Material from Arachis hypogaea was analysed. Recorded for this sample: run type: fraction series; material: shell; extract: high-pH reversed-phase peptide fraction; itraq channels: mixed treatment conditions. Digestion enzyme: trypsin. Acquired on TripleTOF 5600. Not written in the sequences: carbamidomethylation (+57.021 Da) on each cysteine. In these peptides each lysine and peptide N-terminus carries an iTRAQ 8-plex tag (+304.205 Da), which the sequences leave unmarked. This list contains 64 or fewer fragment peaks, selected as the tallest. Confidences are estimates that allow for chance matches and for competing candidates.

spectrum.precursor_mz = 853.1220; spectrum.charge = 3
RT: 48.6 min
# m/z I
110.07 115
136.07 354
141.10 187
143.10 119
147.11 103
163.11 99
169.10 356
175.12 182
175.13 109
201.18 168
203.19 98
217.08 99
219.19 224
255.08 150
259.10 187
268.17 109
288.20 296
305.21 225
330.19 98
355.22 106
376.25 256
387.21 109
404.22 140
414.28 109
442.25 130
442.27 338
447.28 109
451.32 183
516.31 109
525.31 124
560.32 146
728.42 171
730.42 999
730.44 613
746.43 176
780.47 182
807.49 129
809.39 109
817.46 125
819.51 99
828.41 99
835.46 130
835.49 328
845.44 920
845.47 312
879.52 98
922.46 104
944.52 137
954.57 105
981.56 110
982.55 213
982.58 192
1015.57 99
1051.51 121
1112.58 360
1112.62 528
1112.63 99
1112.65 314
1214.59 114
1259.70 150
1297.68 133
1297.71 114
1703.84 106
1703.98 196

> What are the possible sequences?
HPGIAVSTYIYELYNEDLR, 90%

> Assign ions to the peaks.
- immonium H, 110.07
- immonium Y, 136.07
- y1, 175.12
- y2, 288.20
- b4 2+, 355.22
- a1, 414.28
- b1, 442.27
- b8-H2O 2+, 525.31
- b5, 780.47
- y6, 809.39
- b6, 879.52
- y7, 922.46
- y8, 1051.51
- y9, 1214.59

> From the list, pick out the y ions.
y1, y2, y6, y7, y8 and y9.

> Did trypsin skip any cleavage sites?
It has none.

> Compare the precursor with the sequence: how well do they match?
Calculated m/z: 853.1128; error: +10.7 ppm.

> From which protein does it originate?
glucan endo-1,3-beta-D-glucosidase (Ahy_A03g010816, A0A445DNL0), residues 309 to 327 (shared; other genes: 1).